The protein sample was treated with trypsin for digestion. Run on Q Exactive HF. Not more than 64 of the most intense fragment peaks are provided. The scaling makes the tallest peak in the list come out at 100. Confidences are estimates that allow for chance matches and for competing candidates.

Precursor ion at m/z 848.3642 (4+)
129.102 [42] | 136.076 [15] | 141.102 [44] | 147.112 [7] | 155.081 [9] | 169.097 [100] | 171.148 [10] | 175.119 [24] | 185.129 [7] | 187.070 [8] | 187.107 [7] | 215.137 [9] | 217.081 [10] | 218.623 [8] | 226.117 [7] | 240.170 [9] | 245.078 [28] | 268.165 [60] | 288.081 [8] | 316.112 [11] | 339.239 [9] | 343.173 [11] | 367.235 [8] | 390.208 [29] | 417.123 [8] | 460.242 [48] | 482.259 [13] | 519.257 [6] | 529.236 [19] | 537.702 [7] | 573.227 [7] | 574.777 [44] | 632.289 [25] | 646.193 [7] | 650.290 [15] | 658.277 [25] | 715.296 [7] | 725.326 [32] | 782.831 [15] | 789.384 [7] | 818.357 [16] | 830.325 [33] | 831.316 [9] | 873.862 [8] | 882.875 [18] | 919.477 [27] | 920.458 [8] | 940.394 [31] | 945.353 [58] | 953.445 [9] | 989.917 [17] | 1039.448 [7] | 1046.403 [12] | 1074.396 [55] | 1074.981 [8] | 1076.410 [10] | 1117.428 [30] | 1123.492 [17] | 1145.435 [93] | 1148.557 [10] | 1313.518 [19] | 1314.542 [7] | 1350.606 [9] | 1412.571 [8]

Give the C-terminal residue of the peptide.
Arginine, i.e. R.

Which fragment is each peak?
m/z 175.119: y1 +R
m/z 390.208: y4 +SGA
m/z 519.257: y5 +E
m/z 650.290: y6 +M
m/z 919.477: y8 +LR
m/z 460.242: y8++
m/z 1148.557: y11 +GGD
m/z 574.777: y11++
m/z 632.289: y12++ +D
m/z 725.326: y14++ +AD
m/z 782.831: y15++ +D
m/z 818.357: y16++ +A
m/z 882.875: y17++ +E
m/z 940.394: y18++ +D
m/z 989.917: y19++ +V
m/z 1039.448: y20++ +V
m/z 1074.981: y21++ +A
m/z 1123.492: y22++ +P
m/z 343.173: b3 +RGE
m/z 529.236: b5 +GE
m/z 658.277: b6 +E
m/z 715.296: b7 +G
m/z 830.325: b8 +D
m/z 945.353: b9 +D
m/z 1074.396: b10 +E
m/z 537.702: b10++
m/z 1145.435: b11 +A
m/z 573.227: b11++
m/z 1313.518: b13 +PA
m/z 1412.571: b14 +V
m/z 873.862: y17-H2O++
m/z 1046.403: a10
m/z 141.102: int(AP-CO)
m/z 169.097: int(AP)
m/z 187.070: int(GE)
m/z 217.081: int(ES)
m/z 245.078: int(DE)
m/z 268.165: int(PAV)
m/z 288.081: int(GDD)
m/z 316.112: int(EGE)
m/z 367.235: int(PAVV)
m/z 417.123: int(EGDD)
m/z 482.259: int(PAVVD)

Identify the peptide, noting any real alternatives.
RGEGEEGDDEAPAVVDEADADDGGDLRMESGAR
ID confidence: 0.99

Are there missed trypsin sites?
2 missed, following R1 and R27.